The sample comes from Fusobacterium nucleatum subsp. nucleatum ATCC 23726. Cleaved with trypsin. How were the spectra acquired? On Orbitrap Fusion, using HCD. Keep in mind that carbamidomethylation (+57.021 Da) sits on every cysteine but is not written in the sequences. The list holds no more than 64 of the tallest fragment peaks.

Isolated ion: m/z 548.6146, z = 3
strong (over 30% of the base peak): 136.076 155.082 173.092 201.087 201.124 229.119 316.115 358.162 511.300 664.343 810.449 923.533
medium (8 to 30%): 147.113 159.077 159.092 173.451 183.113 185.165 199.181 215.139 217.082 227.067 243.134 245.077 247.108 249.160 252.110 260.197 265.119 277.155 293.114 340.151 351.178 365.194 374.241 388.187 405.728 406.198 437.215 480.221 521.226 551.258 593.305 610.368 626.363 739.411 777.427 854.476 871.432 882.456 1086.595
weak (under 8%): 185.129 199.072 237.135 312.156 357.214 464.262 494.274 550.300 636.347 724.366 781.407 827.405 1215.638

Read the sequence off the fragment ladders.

The 3+ precursor ion, m/z 548.6146, has neutral mass 1642.822 Da.

From the C-terminus, the y series, with water plus one proton (19.018) as its origin:
y1 147.113: +128.095 = K
y2 260.197: +113.084 = L/I
y3 374.241: +114.044 = N
y4 511.300: +137.059 = H
y5 610.368: +99.068 = V
y6 739.411: +129.043 = E
y7 810.449: +71.038 = A
y8 923.533: +113.084 = L/I
y9 1086.595: +163.062 = Y
y10 1215.638: +129.043 = E
What remains between the final y ion and the whole peptide (MH+)? 428.19 = a stretch of undetermined residues

b-ion ladder, read starting at the N-terminus, from a single proton (1.007):
b2 201.087: +200.080 = a gap that fits A + E (order open)
b3 316.115: +115.028 = D

Across the two ladders, b 316.115 to the complement of y 1215.638: 113.08 = L/I

Together the steps give [gap 200.080]DLEYLAEVHNLK, with each open stretch written as its mass. Any L could be I.

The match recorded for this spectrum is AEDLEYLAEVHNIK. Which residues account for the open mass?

AE weighs 200.080, for the gap of 200.080.
The whole peptide comes to 1642.820 Da, against 1642.822 measured.

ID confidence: very high, 99%
Annotation: 136.076 = imm(Y) | 147.113 = y1+ | 173.092 = a2+ | 185.129 = int(LA) | 201.087 = b2+ | 201.124 = int(DL-CO) | 215.139 = int(LE-CO) | 217.082 = int(ED-CO) | 227.067 = int(ED-H2O) | 229.119 = int(DL) | 237.135 = int(VH) | 243.134 = int(LE) | 245.077 = int(ED) | 249.160 = int(YL-CO) | 252.110 = int(HN) | 260.197 = y2+ | 265.119 = int(EY-CO) | 277.155 = int(YL) | 293.114 = int(EY) | 316.115 = b3+ | 340.151 = int(EDL-H2O) | 351.178 = int(VHN) | 357.214 = y3-NH3+ | 358.162 = int(EDL) | 365.194 = int(HNI) | 374.241 = y3+ | 388.187 = int(LEY-H2O) | 405.728 = y7++ | 406.198 = int(LEY) | 437.215 = int(AEVH) | 464.262 = int(VHNI) | 480.221 = int(EVHN) | 494.274 = y4-NH3+ | 511.300 = y4+ | 521.226 = int(DLEY) | 610.368 = y5+ | 739.411 = y6+ | 810.449 = y7+ | 923.533 = y8+ | 1086.595 = y9+ | 1215.638 = y10+